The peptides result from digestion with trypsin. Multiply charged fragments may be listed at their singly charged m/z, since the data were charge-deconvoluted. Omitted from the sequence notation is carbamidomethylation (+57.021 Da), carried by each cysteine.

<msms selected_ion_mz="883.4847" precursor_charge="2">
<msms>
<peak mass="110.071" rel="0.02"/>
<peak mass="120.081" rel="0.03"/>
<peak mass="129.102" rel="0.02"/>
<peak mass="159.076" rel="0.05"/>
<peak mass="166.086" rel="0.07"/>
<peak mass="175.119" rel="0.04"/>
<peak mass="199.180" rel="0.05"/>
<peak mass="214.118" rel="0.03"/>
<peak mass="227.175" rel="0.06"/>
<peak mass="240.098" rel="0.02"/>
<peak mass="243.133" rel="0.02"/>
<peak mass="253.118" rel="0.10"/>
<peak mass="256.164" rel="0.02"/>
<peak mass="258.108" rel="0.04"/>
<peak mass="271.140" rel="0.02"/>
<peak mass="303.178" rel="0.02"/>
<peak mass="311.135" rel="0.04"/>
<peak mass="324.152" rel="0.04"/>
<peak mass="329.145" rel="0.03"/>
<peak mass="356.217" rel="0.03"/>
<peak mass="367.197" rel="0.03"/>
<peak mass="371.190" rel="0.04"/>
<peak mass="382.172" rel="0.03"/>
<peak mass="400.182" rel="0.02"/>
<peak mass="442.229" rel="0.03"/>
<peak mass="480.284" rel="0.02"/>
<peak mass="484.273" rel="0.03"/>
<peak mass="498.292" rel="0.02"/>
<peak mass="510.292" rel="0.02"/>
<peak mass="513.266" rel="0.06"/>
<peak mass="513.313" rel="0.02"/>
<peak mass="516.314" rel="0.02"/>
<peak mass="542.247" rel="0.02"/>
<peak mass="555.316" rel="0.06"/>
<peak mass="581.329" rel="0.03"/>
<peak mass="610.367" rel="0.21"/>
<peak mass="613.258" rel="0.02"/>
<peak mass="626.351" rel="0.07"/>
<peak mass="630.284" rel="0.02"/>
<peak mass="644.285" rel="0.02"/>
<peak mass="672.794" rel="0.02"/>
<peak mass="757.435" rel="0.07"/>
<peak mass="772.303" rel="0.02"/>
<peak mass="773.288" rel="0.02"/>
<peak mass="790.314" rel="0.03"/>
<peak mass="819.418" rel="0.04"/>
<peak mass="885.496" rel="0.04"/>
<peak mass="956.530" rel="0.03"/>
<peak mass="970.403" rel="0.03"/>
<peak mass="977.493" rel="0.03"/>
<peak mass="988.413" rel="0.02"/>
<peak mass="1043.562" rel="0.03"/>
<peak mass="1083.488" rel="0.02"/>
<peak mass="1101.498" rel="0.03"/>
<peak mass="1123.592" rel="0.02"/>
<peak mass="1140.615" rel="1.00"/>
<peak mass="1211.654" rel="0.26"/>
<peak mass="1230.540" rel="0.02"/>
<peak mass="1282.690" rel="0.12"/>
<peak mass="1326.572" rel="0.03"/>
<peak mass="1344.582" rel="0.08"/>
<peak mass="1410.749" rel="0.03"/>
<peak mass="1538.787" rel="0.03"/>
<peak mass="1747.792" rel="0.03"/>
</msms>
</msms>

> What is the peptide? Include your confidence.
LLEQAAPSAQFPPLQR
Confidence: 99%

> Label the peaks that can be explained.
120.081 (imm. F), 159.076 (int SA), 175.119 (y1), 199.180 (a2), 227.175 (b2), 240.098 (int EQ-H2O), 243.133 (int LE), 258.108 (int EQ), 271.140 (int QAA), 303.178 (y2), 311.135 (int EQA-H2O), 329.145 (int EQA), 356.217 (b3), 371.190 (int LEQ), 400.182 (int EQAA), 442.229 (int LEQA), 484.273 (b4), 513.313 (y4), 555.316 (b5), 610.367 (y5), 626.351 (b6), 757.435 (y6), 885.496 (y7), 956.530 (y8), 1043.562 (y9), 1123.592 (y10-NH3), 1140.615 (y10), 1211.654 (y11), 1282.690 (y12), 1410.749 (y13)